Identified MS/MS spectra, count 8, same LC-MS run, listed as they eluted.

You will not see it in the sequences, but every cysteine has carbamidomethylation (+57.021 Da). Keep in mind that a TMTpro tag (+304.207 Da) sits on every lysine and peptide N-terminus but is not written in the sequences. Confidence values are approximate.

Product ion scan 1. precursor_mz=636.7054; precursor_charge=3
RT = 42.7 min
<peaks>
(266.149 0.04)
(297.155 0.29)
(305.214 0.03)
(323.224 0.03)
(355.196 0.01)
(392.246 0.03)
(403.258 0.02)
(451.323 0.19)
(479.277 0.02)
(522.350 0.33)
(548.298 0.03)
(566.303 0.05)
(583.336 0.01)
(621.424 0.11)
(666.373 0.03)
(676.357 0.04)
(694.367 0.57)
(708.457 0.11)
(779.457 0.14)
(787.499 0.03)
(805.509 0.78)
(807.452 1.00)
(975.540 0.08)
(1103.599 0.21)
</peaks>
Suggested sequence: SSSQIPAQPSVAK, very strong
PTMs: only the fixed ones | Precursor mass error: -1.5 ppm | Matched intensity: 89% | From protein: Protein PRRC2C (PRRC2C, Q9Y520) | Species: Homo sapiens | Stretches of unproven order: S3-Q4, P6-A7, V11-A12
Fragment matches: 451.323 = y1 | 621.424 = y3 | 708.457 = y4 | 805.509 = y5 | 403.258 = y5^2 | 392.246 = b1 | 479.277 = b2 | 694.367 = b4 | 807.452 = b5 | 975.540 = b7 | 1103.599 = b8 | 787.499 = y5-18 | 548.298 = b3-18 | 676.357 = b4-18 | 666.373 = a4 | 779.457 = a5 | 297.155 = internal PAQ | 355.196 = internal PSVA | 305.214 = intact tag

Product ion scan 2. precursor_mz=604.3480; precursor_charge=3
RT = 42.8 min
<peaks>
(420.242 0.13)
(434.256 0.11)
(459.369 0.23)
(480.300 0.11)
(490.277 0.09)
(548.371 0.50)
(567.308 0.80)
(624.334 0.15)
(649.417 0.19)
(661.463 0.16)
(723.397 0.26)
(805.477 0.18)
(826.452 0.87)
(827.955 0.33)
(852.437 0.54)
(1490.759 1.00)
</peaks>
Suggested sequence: FDGVEGPRTPK, very strong
PTMs: only the fixed ones | Precursor mass error: -0.7 ppm | Matched intensity: 45% | From protein: La-related protein 1 (LARP1, Q6PKG0) | Species: Homo sapiens | Stretches of unproven order: F1-D2, G6-R8, P10-K11
Fragment matches: 548.371 = y2 | 649.417 = y3 | 480.300 = y6^2 | 567.308 = b2 | 624.334 = b3 | 723.397 = b4 | 852.437 = b5

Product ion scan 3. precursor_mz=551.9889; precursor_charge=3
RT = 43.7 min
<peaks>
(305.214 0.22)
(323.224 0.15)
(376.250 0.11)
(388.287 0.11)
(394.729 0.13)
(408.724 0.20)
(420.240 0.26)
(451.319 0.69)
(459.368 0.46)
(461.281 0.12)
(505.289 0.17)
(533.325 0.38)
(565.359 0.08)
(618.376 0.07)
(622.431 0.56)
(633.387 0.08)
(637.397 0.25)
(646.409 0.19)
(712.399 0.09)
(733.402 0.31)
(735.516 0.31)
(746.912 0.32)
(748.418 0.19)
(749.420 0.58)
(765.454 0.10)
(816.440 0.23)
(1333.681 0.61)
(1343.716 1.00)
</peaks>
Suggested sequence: AELDRQWK, very strong
PTMs: only the fixed ones | Precursor mass error: -2.8 ppm | Matched intensity: 26% | From protein: Protein Red (IK, Q13123) | Species: Homo sapiens | Stretches of unproven order: none
Fragment matches: 451.319 = y1 | 637.397 = y2 | 765.454 = y3 | 461.281 = y4^2 | 376.250 = b1 | 505.289 = b2 | 618.376 = b3 | 733.402 = b4 | 305.214 = intact tag

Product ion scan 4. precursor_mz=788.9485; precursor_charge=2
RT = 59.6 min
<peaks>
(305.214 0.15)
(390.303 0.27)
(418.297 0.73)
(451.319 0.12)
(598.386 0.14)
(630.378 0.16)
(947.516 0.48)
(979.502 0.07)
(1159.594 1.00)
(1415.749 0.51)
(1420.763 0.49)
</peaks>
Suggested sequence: LPDGYEFK, very strong
PTMs: only the fixed ones | Precursor mass error: +1.9 ppm | Matched intensity: 76% | From protein: Galectin-1 (LGALS1, P09382) | Species: Homo sapiens | Stretches of unproven order: P2-D3, G4-E6
Fragment matches: 451.319 = y1 | 598.386 = y2 | 947.516 = y5 | 1159.594 = y7 | 418.297 = b1 | 630.378 = b3 | 979.502 = b6 | 390.303 = a1 | 305.214 = intact tag

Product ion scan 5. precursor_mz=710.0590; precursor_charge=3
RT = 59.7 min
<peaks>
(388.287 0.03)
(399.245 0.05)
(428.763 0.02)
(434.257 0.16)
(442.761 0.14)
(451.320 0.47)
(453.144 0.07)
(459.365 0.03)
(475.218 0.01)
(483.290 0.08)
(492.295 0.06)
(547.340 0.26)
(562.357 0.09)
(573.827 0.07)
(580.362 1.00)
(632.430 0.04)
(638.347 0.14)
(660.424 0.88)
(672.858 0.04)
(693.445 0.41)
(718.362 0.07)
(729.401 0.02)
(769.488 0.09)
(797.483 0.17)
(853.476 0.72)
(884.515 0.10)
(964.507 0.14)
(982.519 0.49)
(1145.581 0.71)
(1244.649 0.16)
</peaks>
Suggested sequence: EILHSVYECIEK, very strong
PTMs: only the fixed ones | Precursor mass error: +1.0 ppm | Matched intensity: 96% | Stretches of unproven order: none
Fragment matches: 451.320 = y1 | 580.362 = y2 | 693.445 = y3 | 853.476 = y4 | 982.519 = y5 | 1145.581 = y6 | 1244.649 = y7 | 434.257 = b1 | 547.340 = b2 | 660.424 = b3 | 797.483 = b4 | 399.245 = b4^2 | 884.515 = b5 | 442.761 = b5^2 | 492.295 = b6^2 | 573.827 = b7^2 | 638.347 = b8^2 | 718.362 = b9^2 | 964.507 = y5-18 | 483.290 = b6-18^2 | 632.430 = a3 | 769.488 = a4 | 453.144 = internal YEC

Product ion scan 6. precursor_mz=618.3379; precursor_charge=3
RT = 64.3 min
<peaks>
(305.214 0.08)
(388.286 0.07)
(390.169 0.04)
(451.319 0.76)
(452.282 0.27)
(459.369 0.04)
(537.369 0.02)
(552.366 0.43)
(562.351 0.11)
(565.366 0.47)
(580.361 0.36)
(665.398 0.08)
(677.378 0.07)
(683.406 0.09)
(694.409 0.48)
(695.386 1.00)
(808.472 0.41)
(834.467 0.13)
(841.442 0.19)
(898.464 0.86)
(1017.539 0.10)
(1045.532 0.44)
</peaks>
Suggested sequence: FIEM(+15.99)GFIDEK, very strong
PTMs: oxidation on M4 | Precursor mass error: -1.0 ppm | Matched intensity: 89% | From protein: Prolyl endopeptidase FAP (FAP, Q12884) | Species: Homo sapiens | Stretches of unproven order: none
Fragment matches: 451.319 = y1 | 580.361 = y2 | 695.386 = y3 | 808.472 = y4 | 452.282 = b1 | 565.366 = b2 | 694.409 = b3 | 841.442 = b4 | 898.464 = b5 | 1045.532 = b6 | 562.351 = y2-18 | 677.378 = y3-18 | 834.467 = b5-64 | 537.369 = a2 | 1017.539 = a6 | 390.169 = internal IEM(+15.99) | 305.214 = intact tag

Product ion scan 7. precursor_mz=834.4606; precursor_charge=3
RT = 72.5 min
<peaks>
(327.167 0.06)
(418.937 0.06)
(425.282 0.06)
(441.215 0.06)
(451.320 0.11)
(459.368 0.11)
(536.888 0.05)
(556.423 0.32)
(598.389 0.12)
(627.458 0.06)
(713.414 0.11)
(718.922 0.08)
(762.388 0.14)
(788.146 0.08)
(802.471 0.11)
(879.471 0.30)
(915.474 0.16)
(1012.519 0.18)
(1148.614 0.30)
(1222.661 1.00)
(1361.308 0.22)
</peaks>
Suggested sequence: TGESTVLSSIPLPSDDFK, strong
PTMs: only the fixed ones | Precursor mass error: +1.7 ppm | Matched intensity: 66% | From protein: Palmdelphin (PALMD, Q9NP74) | Species: Homo sapiens | Stretches of unproven order: T1-V6, L7-I10, P11-L12, S14-D15
Fragment matches: 451.320 = y1 | 598.389 = y2 | 713.414 = y3 | 915.474 = y5 | 1012.519 = y6 | 1222.661 = y8 | 879.471 = b6 | 762.388 = b5-18 | 1148.614 = b9-18

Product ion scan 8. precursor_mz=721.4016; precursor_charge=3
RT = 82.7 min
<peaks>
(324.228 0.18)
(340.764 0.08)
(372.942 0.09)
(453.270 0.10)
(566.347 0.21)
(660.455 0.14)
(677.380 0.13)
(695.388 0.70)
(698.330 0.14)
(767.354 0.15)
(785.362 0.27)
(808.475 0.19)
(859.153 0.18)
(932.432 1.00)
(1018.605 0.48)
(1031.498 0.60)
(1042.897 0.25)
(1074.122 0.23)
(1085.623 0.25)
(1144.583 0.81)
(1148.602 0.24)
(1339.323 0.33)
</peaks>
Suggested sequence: DYDSFVLPLLEDK, very strong
PTMs: only the fixed ones | Precursor mass error: +1.2 ppm | Matched intensity: 73% | From protein: Twinfilin-1 (TWF1, Q12792) | Species: Homo sapiens | Stretches of unproven order: D1-D3, P8-L9, D12-K13
Fragment matches: 566.347 = y2 | 695.388 = y3 | 808.475 = y4 | 1018.605 = y6 | 698.330 = b3 | 785.362 = b4 | 932.432 = b5 | 1031.498 = b6 | 1144.583 = b7 | 677.380 = y3-18 | 767.354 = b4-18 | 324.228 = internal LPL | 453.270 = internal PLLE

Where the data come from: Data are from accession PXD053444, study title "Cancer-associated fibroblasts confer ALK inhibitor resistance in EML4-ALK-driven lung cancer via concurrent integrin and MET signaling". The sample was obtained from Homo sapiens. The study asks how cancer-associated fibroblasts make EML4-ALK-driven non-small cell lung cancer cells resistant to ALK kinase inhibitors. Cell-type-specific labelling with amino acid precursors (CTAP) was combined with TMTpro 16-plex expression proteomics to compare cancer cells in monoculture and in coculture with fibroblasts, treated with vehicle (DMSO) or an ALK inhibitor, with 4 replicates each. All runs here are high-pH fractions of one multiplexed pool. Sample details: run type: fraction series; extract: whole proteome (no phospho-enrichment); tmt channels: vehicle (DMSO) or ALK inhibitor (AL1), monoculture or coculture with fibroblasts, 4 replicates each; fraction: 15. The peptides come from proteins digested with trypsin. The measurements were made on Q Exactive.